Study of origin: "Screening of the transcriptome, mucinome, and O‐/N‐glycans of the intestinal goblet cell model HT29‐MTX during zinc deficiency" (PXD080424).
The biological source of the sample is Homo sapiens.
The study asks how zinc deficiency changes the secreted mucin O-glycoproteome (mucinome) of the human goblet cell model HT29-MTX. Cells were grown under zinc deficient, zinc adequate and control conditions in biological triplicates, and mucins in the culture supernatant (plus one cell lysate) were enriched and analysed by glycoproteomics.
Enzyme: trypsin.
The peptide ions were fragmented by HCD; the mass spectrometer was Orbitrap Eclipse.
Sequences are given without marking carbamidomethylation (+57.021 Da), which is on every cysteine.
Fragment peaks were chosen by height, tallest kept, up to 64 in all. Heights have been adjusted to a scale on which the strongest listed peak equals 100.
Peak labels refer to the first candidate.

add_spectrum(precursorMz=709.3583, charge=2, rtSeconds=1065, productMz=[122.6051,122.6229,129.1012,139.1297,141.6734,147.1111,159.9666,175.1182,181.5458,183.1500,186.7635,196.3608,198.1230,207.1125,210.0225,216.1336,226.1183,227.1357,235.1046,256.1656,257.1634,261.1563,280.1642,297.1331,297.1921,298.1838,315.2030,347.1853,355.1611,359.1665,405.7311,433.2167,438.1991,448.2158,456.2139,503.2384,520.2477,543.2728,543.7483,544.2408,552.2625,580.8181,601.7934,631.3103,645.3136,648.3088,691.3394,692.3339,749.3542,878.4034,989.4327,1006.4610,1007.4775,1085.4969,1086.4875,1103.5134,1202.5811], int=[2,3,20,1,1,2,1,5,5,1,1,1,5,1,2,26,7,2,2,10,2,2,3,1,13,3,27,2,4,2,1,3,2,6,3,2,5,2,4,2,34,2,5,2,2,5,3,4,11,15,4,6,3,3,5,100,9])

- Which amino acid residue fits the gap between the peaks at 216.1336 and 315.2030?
  The separation is 99.0694, consistent with valine (V) at residue mass 99.0684.

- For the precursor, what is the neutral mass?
  Taking the proton mass 1.00728 off the m/z and then multiplying by 2 gives 1416.702 Da.

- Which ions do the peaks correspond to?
  y1 175.1182
b2-H2O 198.1230
b2 216.1336
int(PQ) 226.1183
b3-H2O 297.1921
b3 315.2030
int(PQE) 355.1611
y4-NH3 359.1665
y5 433.2167
int(PQET) 456.2139
y6 520.2477
y11-NH3++ 543.7483
y11++ 552.2625
y12++ 601.7934
y7 648.3088
y8 749.3542
y9 878.4034
y10-NH3 989.4327
y10 1006.4610
y11-H2O 1085.4969
y11-NH3 1086.4875
y11 1103.5134
y12 1202.5811

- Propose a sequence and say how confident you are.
  SKVPQETQSGGGSR
Chance of being right: 0.99

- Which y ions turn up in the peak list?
  y1, y5, y6, y7, y8, y9, y10, y11 and y12.

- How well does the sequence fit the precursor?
  The m/z calculates to 709.3551, so the error is +4.5 ppm.

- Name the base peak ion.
  m/z 1103.5134 corresponds to y11, i.e. the last 11 residues (PQETQSGGGSR), charge 1+.